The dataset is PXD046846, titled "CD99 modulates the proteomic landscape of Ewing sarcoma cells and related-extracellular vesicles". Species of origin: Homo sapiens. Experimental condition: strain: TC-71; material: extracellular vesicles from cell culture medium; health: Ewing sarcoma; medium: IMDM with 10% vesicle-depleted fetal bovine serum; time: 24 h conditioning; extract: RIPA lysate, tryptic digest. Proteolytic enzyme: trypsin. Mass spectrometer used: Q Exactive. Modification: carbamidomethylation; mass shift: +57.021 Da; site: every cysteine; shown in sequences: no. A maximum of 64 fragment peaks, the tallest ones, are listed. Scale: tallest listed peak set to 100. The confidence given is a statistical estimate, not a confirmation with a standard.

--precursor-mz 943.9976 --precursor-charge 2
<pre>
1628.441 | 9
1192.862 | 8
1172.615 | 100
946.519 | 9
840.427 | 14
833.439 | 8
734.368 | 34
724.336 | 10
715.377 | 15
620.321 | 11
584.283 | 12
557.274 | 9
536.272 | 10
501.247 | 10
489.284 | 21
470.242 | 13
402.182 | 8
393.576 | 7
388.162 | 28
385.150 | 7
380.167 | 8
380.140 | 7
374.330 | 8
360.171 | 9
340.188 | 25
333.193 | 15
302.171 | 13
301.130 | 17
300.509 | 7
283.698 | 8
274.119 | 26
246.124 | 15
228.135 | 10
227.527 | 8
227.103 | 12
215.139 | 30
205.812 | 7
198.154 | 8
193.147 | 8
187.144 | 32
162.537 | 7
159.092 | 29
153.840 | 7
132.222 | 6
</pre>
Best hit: TLSWNIPELVNMGVWK
How sure: 0.99
Theoretical neutral mass: 1885.9760 Da; Mass error: +2.4 ppm; Matched intensity: 74%; Measured neutral mass: 1885.981 Da; Cleavage: one end was not made by the enzyme
Ions assigned:
m/z 1172.615: y10
m/z 734.368: y6
m/z 187.144: a2
m/z 215.139: b2
m/z 159.092: Imm-W
m/z 388.162: SWN internal
m/z 274.119: SW internal
m/z 340.188: IPE internal
m/z 489.284: y4
m/z 301.130: WN internal
m/z 715.377: b6
m/z 333.193: y2
m/z 246.124: SW-CO internal
m/z 470.242: b4-H2O
m/z 302.171: b3
m/z 584.283: b5-H2O
m/z 227.103: PE internal
m/z 620.321: y5
m/z 501.247: LSWN internal
m/z 228.135: NI internal
m/z 946.519: y8
m/z 833.439: y7
m/z 402.182: VNMG internal